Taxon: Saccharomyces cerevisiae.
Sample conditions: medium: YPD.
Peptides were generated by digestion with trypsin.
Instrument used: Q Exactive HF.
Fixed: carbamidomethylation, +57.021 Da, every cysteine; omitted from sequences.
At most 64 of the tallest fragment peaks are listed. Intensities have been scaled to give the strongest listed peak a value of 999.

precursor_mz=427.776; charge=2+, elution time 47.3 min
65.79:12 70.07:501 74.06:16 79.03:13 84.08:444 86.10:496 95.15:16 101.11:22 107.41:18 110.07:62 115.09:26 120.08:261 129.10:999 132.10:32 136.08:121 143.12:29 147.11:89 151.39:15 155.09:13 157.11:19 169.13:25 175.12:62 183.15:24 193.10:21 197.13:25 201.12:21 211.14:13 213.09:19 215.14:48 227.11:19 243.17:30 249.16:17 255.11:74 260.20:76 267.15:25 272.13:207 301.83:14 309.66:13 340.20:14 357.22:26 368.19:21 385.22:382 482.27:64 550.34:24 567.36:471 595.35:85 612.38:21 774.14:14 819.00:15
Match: RLDPLLK
Confidence: fairly confident, 85%
Alternatives: RDLPLLK (doubtful, 5%)
Modified residues: none | Formula: C39H71N11O10 | Monoisotopic mass: 853.5385 Da | Matched intensity: 74% | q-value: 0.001 | Neutral mass: 853.537 Da | Order not shown by the fragments: R1-D3
Peak annotations, taking the likeliest candidate: 70.07 imm. P; 84.08 imm. K-NH3; 86.10 imm. L/I; 101.11 imm. K; 129.10 y1-H2O; 147.11 y1; 183.15 PL-CO internal; 211.14 PL internal; 213.09 DP internal; 243.17 y2-NH3; 260.20 y2; 357.22 a3; 368.19 b3-NH3; 385.22 b3; 482.27 b4; 567.36 a5; 595.35 b5